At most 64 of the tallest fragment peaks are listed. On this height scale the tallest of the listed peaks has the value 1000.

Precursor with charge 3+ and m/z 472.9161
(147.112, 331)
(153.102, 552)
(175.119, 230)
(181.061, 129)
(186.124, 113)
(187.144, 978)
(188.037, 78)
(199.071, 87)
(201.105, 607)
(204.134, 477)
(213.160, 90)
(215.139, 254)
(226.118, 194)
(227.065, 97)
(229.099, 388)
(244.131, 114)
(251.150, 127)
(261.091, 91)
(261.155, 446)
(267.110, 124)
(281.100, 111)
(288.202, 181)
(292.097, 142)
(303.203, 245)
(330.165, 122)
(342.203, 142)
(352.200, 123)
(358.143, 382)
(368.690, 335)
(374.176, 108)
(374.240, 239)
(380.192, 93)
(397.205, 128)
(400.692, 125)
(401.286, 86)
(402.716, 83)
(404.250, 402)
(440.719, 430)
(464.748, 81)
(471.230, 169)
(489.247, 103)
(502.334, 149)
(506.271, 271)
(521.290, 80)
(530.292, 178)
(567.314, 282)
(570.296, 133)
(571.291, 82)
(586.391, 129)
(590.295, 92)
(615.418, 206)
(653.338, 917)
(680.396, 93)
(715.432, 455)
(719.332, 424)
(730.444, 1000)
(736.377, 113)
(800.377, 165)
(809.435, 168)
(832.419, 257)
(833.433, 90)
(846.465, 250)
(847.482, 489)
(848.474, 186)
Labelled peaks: y1+ +K (147.112) | y2+ +G (204.134) | y3+ +V (303.203) | y4+ +T (404.250) | y5+ +Y (567.314) | y6+ +I (680.396) | y7+ +E (809.435) | y9++ +IH (530.292) | y2-H2O+ (186.124) | y8-H2O++ (464.748) | y9-H2O++ (521.290) | b2-H2O+ (227.065) | b5-H2O+ (590.295) | b6-H2O+ (719.332) | b7-H2O+ (832.419) | a3+ (330.165) | internal DLI (342.203) | internal IHE (380.192)
First choice: EDLIHEIYTVGK
Certainty: 0.99
PTMs: none
Calculated monoisotopic mass: 1415.7296 Da
Mass error: -2.2 ppm
Matched intensity: 24%
Residues the ladder does not order: E1-L3, I4-H5

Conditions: The sample was taken from Cricetulus griseus. Conditions of this sample: strain: CHO-K1 (monoclonal antibody producing); material: cells; medium: SFM-II; treatment: 37 °C (no shift). Proteins were proteolysed with trypsin. Note that the data were acquired on Orbitrap Eclipse with HCD fragmentation.